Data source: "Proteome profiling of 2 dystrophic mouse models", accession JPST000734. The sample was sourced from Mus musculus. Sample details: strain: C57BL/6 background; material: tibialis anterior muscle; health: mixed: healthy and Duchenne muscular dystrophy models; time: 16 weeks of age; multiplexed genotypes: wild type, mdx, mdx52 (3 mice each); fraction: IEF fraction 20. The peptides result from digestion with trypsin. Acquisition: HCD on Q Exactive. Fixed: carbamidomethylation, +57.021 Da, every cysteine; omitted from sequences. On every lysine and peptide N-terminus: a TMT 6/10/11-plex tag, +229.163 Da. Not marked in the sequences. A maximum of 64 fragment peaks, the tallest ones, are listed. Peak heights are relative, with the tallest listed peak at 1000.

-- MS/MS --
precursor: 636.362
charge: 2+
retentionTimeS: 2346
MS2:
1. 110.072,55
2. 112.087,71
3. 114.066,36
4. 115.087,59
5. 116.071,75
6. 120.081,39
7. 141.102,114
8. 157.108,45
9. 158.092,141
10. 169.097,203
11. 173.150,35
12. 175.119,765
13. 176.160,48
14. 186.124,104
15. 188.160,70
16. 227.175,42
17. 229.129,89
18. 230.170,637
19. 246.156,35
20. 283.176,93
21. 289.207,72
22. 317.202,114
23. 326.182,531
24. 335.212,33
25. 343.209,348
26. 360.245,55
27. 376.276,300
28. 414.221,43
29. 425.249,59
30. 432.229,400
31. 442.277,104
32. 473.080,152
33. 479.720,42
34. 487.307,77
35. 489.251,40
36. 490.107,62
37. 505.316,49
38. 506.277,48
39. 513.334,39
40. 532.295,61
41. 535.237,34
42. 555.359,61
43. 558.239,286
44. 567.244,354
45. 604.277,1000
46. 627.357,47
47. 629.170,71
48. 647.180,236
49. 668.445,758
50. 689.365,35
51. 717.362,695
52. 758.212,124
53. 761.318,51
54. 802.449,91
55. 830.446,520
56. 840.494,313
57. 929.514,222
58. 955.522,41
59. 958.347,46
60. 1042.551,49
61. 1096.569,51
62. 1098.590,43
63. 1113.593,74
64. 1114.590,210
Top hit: SDGDLIVPAR (prob. 99%)
Theoretical neutral mass: 1270.7084 Da
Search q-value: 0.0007
From protein: Methylmalonic aciduria type A homolog, mitochondrial (Mmaa, Q8C7H1)
Residues: 288-297
Measured neutral mass: 1270.709 Da
Residues the ladder does not order: none
Marked peaks: 112.09 immonium R-NH3, 141.10 int PA-CO, 157.11 y1-H2O, 158.09 y1-NH3, 169.10 int PA, 175.12 y1, 227.18 int LI, 229.13 y2-NH3, 230.17 whole tag, 246.16 y2, 289.21 a1, 317.20 b1, 326.18 y3-NH3, 343.21 y3, 414.22 b2-H2O, 425.25 y4-NH3, 432.23 b2, 442.28 y4, 489.25 b3, 555.36 y5, 604.28 b4, 627.36 prec-H2O++, 668.45 y6, 689.37 a5, 717.36 b5, 802.45 a6, 830.45 b6, 840.49 y8, 929.51 b7, 955.52 y9